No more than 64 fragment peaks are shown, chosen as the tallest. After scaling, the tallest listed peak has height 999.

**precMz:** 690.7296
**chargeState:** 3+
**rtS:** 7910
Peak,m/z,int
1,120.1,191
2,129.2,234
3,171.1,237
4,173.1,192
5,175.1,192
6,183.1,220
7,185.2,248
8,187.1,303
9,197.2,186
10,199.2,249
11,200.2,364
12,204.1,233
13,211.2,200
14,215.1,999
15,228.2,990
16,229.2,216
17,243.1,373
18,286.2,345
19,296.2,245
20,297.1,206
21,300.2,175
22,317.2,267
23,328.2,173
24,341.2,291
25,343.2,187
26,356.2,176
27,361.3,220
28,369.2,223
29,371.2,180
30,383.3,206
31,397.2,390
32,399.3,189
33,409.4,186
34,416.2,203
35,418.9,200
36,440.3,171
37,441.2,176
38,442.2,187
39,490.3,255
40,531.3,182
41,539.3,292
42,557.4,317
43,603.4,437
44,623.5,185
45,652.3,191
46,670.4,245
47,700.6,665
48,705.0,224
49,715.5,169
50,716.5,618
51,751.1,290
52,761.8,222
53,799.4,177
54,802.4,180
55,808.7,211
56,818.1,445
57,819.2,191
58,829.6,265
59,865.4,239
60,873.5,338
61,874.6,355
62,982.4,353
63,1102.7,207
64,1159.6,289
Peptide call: ELLNSLLQGGDTLILELTK (near certain)
Mods: none | Calculated mass: 2069.1620 Da | Error: +2.4 ppm | Matched intensity: 28% | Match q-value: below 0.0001
Marked peaks: y3 = 361.3, y4 = 490.3, y5 = 603.4, y6 = 716.5, y7 = 829.6, y10 = 1102.7, y11 = 1159.6, b2 = 243.1, b3 = 356.2, b5 = 557.4, b6 = 670.4, b5-H2O = 539.3, b6-H2O = 652.3, a2 = 215.1, a3 = 328.2

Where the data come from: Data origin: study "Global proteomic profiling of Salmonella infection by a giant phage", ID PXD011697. Origin (species): Salmonella phage SPN3US. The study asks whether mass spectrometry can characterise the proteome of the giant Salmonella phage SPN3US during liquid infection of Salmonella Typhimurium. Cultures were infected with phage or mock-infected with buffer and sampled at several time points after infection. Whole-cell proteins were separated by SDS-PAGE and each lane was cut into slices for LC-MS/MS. Conditions of this sample: material: cells; medium: M9CA medium with glucose. Protein digestion was performed with trypsin. Source instrument: Orbitrap Fusion Lumos. Fragment masses are of low resolution, good to about 0.5 m/z.